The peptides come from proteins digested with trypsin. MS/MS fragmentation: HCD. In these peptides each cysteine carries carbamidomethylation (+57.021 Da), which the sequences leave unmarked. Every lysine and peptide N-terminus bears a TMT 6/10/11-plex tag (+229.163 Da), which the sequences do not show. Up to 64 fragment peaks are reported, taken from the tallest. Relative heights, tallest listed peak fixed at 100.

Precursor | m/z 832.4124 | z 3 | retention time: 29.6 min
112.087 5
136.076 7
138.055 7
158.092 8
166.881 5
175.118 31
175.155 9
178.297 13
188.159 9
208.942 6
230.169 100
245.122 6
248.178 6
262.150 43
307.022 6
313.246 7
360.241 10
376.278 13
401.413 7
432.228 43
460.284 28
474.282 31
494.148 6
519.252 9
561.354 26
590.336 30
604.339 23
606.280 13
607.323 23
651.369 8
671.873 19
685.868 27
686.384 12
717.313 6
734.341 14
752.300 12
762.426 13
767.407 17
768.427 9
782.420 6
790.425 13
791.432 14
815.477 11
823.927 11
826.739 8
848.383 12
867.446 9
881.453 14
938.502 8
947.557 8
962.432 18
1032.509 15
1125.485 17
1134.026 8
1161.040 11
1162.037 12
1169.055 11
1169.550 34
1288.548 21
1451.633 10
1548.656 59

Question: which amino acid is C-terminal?
Residue: arginine (R).

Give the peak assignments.
175.12 [y1 +R] | 262.15 [y2 +S] | 519.25 [y4 +QE] | 606.28 [y5 +S] | 734.34 [y6 +Q] | 848.38 [y7 +N] | 962.43 [y8 +N] | 1125.49 [y9 +Y] | 1288.55 [y10 +Y] | 1451.63 [y11 +Y] | 1548.66 [y12 +P] | 1032.51 [y15²⁺ +TGK] | 432.23 [b2 +SD] | 947.56 [b5 +TGK] | 474.28 [b5²⁺] | 604.34 [b7²⁺ +PY] | 685.87 [b8²⁺ +Y] | 767.41 [b9²⁺ +Y] | 881.45 [b11²⁺ +NN] | 1161.04 [b16²⁺] | 158.09 [y1-NH3] | 245.12 [y2-NH3] | 717.31 [y6-NH3] | 826.74 [precursor-NH3³⁺] | 112.09 [imm. R-NH3] | 136.08 [imm. Y] | 230.17 [whole tag]

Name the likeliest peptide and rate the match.
SDTGKPYYYNNQSQESR - 0.99

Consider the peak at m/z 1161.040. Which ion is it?
That peak, m/z 1161.040, is b16²⁺: the first 16 residues (SDTGKPYYYNNQSQES), charge 2+.

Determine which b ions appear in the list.
b2, b5, b7, b8, b9, b11 and b16.

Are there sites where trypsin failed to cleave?
Zero.

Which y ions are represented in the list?
y1, y2, y4, y5, y6, y7, y8, y9, y10, y11, y12 and y15.